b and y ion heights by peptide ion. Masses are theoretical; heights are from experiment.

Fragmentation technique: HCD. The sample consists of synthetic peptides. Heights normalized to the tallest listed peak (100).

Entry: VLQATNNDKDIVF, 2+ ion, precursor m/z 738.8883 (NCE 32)
1311.690 | 4% = b_12; 1264.617 | 3% = y_11; 1212.622 | 49% = b_11; 1136.558 | 12% = y_10
1099.538 | 100% = b_10; 1065.521 | 12% = y_9; 964.473 | 5% = y_8; 856.416 | 6% = b_8
850.430 | 4% = y_7; 736.388 | 3% = y_6; 656.349 | 2% = b_12^2; 627.346 | 2% = b_6
621.361 | 7% = y_5; 606.815 | 7% = b_11^2; 550.273 | 30% = b_10^2; 513.303 | 4% = b_5
412.255 | 16% = b_4; 341.218 | 57% = b_3; 265.155 | 66% = y_2; 213.160 | 72% = b_2
166.086 | 72% = y_1

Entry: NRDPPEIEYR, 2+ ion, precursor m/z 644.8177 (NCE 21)
1114.516 | 5% = b_9; 1018.484 | 5% = y_8; 951.453 | 44% = b_8; 903.457 | 95% = y_7
709.326 | 12% = b_6; 580.309 | 12% = y_4; 386.178 | 100% = b_3; 338.182 | 54% = y_2
271.151 | 5% = b_2; 175.119 | 5% = y_1

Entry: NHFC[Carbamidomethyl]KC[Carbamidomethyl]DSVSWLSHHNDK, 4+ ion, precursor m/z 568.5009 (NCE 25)
792.847 | 17% = y_13^2; 737.333 | 26% = y_6; 712.831 | 24% = y_12^2; 711.290 | 9% = b_11^2
708.964 | 30% = b_17^3; 673.965 | 100% = y_16^3; 655.318 | 26% = y_11^2; 650.300 | 7% = y_5
624.942 | 18% = y_15^3; 618.250 | 7% = b_10^2; 611.802 | 10% = y_10^2; 562.268 | 58% = y_9^2
528.900 | 11% = y_13^3; 513.242 | 11% = y_4; 481.684 | 11% = b_7^2; 369.170 | 10% = y_6^2
325.654 | 5% = y_5^2; 252.109 | 35% = b_2; 147.113 | 11% = y_1